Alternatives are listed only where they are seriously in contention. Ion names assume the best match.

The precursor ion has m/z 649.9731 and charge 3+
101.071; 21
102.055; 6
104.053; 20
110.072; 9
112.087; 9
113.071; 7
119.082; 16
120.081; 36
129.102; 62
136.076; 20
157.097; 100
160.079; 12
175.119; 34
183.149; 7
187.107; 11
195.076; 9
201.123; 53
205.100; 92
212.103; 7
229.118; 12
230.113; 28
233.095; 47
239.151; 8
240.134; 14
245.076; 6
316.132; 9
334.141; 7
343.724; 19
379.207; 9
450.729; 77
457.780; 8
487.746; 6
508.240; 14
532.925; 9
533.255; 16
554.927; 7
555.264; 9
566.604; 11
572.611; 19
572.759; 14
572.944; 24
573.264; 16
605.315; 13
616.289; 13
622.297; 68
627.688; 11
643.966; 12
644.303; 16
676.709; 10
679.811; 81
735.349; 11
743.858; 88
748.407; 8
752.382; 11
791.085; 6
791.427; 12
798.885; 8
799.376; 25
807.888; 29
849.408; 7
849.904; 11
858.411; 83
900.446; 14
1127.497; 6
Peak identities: 101.071 immonium Q | 102.055 immonium E | 104.053 immonium M | 112.087 immonium R-17 | 120.081 immonium F | 175.119 y1 | 201.123 int. VE-28 | 205.100 a2 | 212.103 int. TQ-18 | 229.118 int. VE | 230.113 int. TQ | 233.095 b2 | 245.076 int. ED | 316.132 b3-18 | 334.141 b3 | 379.207 y3 | 450.729 y7^2 | 508.240 y8^2 | 572.611 y14^3 | 572.759 y9^2 | 572.944 y14^3+i | 573.264 b5-17 | 605.315 y5-17 | 616.289 y15^3 | 622.297 y10^2 | 643.966 parent-18^3 | 644.303 parent-17^3 | 679.811 y11^2 | 735.349 y12-17^2 | 743.858 y12^2 | 752.382 y6-17 | 798.885 y13-18^2 | 799.376 y13-17^2 | 807.888 y13^2 | 849.408 y14-18^2 | 849.904 y14-17^2 | 858.411 y14^2 | 900.446 y7 | 1127.497 y9-17
Assignment: TMTQKDVEDMFSRFGR - 0.99
Chemical formula: C82H130N24O27S2 | Theoretical neutral mass: 1946.8979 Da | Mass error: -0.2 ppm | Matched intensity: 72% | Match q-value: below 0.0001 | Protein: ELAV-like protein 1 (ELAVL1, Q15717) | Location: 116-131 | Protein's organism: Homo sapiens | Measured neutral mass: 1946.897 Da | Stretches of unproven order: M10-R13, F14-G15

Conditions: The sample was obtained from Homo sapiens. Enzyme used for proteolysis: trypsin. Measured on Orbitrap Exploris 240 (HCD).